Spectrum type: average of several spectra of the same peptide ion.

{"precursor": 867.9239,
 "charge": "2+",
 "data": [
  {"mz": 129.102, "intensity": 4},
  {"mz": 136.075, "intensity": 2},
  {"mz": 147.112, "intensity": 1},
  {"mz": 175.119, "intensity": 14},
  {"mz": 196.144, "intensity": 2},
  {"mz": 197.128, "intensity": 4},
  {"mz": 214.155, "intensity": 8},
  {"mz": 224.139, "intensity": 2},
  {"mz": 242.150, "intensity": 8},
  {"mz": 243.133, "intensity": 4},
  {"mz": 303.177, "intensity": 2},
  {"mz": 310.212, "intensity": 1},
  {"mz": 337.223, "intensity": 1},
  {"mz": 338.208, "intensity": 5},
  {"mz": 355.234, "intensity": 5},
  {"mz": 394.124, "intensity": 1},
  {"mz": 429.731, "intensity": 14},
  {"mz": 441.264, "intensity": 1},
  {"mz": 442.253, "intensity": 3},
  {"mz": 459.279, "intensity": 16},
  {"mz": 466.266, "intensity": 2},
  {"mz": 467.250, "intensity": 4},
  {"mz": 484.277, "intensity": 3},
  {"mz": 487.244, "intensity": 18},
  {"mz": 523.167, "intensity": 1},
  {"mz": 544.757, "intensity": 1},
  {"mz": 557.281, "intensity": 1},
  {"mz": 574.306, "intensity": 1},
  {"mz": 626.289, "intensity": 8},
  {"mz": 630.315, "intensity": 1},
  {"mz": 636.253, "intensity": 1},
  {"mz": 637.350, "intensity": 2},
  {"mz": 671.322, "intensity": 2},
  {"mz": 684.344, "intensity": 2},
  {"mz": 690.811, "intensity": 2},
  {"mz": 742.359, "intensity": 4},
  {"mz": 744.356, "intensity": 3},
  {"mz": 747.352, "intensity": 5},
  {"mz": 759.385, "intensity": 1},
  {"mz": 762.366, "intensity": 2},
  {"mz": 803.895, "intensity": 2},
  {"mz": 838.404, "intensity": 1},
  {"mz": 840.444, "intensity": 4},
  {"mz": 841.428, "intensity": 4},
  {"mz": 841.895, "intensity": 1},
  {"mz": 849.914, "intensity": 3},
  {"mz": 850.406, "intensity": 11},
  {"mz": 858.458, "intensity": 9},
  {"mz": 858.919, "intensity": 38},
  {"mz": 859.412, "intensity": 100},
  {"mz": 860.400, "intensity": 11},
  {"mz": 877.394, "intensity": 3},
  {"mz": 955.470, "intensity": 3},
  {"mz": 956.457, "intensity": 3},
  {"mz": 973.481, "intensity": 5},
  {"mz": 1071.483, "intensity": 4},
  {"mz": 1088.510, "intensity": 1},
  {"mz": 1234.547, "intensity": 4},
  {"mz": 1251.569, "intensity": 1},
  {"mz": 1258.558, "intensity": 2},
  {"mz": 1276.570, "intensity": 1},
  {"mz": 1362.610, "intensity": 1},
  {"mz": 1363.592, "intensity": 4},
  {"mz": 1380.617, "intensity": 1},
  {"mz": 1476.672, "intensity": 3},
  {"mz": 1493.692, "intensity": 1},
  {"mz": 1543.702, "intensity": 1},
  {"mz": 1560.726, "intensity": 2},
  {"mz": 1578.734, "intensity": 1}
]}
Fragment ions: y1 +R 175.119, y3 +QR 459.279, y4 +D 574.306, y6 +AN 759.385, y7 +V 858.458, y7^2 429.731, y8 +D 973.481, y8^2 487.244, y9 +D 1088.510, y9^2 544.757, y10 +Y 1251.569, y10^2 626.289, y11 +E 1380.617, y11^2 690.811, y12 +L 1493.692, y12^2 747.352, y13^2 +L 803.895, b2 +QL 242.150, b3 +L 355.234, b4 +E 484.277, b6 +YD 762.366, b7 +D 877.394, b11 1276.570, b13 +QR 1560.726, y3-H2O 441.264, y3-NH3 442.253, y4-NH3 557.281, y5-NH3 671.322, y6-NH3 742.359, y7-H2O 840.444, y7-NH3 841.428, y8-H2O 955.470, y8-NH3 956.457, y9-NH3 1071.483, y10-NH3 1234.547, y11-H2O 1362.610, y11-NH3 1363.592, y12-NH3 1476.672, b2-H2O 224.139, b3-H2O 337.223, b3-NH3 338.208, b4-H2O 466.266, b4-NH3 467.250, b5-NH3 630.315, b6-H2O 744.356, b11-H2O 1258.558, b13-NH3 1543.702, a2 214.155, prec-H2O^2 858.919, prec-NH3^2 859.412, int. LE 243.133, int. YDD 394.124, int. EYDD 523.167, Y immonium 136.075
Possible peptides:
- QLLEYDDVANDQRR (0.99)
Modifications: none
Formula: C72H115N23O27
Theoretical neutral mass: 1733.8333 Da
Explained intensity: 88%
Cleavages seen: 11 of 13
Source protein: Protein translocase subunit SecA (secA, P10408)
Protein positions: 644-657
Species: Escherichia coli

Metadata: This sample is of Escherichia coli origin. Peptide fragmentation: HCD.